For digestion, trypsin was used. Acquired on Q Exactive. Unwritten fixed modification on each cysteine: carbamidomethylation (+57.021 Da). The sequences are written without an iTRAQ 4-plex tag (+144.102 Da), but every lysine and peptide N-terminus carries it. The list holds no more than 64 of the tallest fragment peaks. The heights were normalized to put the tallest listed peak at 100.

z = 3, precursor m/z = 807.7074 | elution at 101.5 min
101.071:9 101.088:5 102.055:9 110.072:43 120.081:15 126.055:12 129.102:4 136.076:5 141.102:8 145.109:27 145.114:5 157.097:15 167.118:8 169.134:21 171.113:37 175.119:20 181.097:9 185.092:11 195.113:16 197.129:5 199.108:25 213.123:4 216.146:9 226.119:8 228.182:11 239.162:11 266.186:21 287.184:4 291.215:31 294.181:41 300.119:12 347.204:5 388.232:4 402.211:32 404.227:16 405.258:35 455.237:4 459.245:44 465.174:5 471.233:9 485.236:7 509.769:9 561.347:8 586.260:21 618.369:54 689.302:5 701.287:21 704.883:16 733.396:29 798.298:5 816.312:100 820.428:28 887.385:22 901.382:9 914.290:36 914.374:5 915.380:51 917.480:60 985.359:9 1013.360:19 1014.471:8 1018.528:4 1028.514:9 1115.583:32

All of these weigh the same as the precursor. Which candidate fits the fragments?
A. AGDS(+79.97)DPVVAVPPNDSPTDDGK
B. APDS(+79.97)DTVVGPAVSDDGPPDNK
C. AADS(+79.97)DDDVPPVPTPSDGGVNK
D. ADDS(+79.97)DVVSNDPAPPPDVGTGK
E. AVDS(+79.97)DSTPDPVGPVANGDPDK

C fits best. How many b and y ions does each candidate match? 2 for A, 3 for B, 17 for C, 2 for D and 2 for E.

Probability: 0.99
Annotated peaks: y1 at 291.22; y2 at 405.26; y4 at 561.35; y5 at 618.37; y6 at 733.40; y7 at 820.43; y8 at 917.48; y8 2+ at 459.25; y9 at 1018.53; y9 2+ at 509.77; y10 at 1115.58; y13 2+ at 704.88; b1 at 216.15; b2 at 287.18; b3 at 402.21; b7 at 914.29; b8 at 1013.36; y2-NH3 at 388.23; b4-H3PO4 at 471.23; b5-H3PO4 at 586.26; b6-H3PO4 at 701.29; b7-H3PO4 at 816.31; b8-H3PO4 at 915.38; a8 at 985.36; int(GV-CO) at 129.10; int(GV) at 157.10; int(PP-CO) at 167.12; int(VP-CO) at 169.13; int(PT-CO) at 171.11; int(PT-H2O) at 181.10; int(PS) at 185.09; int(PP) at 195.11; int(VP) at 197.13; int(PT) at 199.11; int(VPP) at 294.18; int(PSD) at 300.12; whole tag at 145.11